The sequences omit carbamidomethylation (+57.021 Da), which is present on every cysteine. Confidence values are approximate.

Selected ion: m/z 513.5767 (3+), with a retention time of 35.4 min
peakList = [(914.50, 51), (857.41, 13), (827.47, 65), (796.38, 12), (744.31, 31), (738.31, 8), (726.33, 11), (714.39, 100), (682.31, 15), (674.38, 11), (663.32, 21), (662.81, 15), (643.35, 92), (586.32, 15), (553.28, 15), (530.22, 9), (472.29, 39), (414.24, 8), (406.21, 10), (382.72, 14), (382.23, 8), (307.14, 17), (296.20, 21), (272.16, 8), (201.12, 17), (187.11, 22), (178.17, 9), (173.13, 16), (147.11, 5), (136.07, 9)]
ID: DVEREDIEFVCK, probability 0.99
Mods: only the fixed ones
Calculated mass: 1537.7083 Da
Precursor mass error: +0.0 ppm
Bond coverage: 7 of 11
Stretches of unproven order: D1-V2, E3-D6
Labelled peaks: b6 (744.31) | a2 (187.11) | y2 (307.14) | y4 (553.28) | y5 (682.31) | y10++ (662.81) | b7 (857.41) | y3 (406.21) | int. ERED (530.22) | y1 (147.11)
Another precursor seems to contribute: LSLAGNPISR [z=2] - b2 (201.12) | y6 (643.35) | y7 (714.39) | y8 (827.47) | y9 (914.50)

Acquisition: Source species: Drosophila melanogaster. Enzyme used for proteolysis: trypsin. Note that the instrument was Orbitrap Fusion Lumos.